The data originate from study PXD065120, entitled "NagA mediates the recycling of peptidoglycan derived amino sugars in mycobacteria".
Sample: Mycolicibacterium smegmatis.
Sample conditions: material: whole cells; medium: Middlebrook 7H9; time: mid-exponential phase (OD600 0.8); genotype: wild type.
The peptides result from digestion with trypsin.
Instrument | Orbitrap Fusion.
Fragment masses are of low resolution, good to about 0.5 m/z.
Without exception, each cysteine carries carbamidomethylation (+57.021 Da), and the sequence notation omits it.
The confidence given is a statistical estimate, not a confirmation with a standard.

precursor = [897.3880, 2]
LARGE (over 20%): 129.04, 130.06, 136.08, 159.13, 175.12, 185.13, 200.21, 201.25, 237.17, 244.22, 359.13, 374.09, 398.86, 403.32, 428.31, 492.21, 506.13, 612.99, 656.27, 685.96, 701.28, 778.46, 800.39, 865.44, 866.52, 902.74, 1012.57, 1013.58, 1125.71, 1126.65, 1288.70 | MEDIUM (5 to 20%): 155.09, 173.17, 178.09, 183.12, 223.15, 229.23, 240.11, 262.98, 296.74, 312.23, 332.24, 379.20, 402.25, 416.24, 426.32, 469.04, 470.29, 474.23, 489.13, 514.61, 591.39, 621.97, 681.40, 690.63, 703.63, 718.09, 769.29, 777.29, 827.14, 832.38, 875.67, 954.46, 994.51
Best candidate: NEDM(ox)YLFSPYDVER (prob. 99%)
Modified residues: oxidation on M4 | Chemical formula: C79H112N18O28S | Explained intensity: 39% | Organism: Mycolicibacterium smegmatis | Neutral mass: 1792.761 Da | Order not fixed by the main ion series: N1-E2, Y10-D11, V12-E13
Ions assigned:
y8: 1012.57
y6: 778.46
y7: 865.44
imm(Y): 136.08
y1: 175.12
y3: 403.32
b2: 244.22
y9: 1125.71
y10: 1288.70
y9 isotope: 1126.65
y7 isotope: 866.52
b3: 359.13
y8 isotope: 1013.58
b4: 506.13
y5: 681.40
y8-18: 994.51
b4-17: 489.13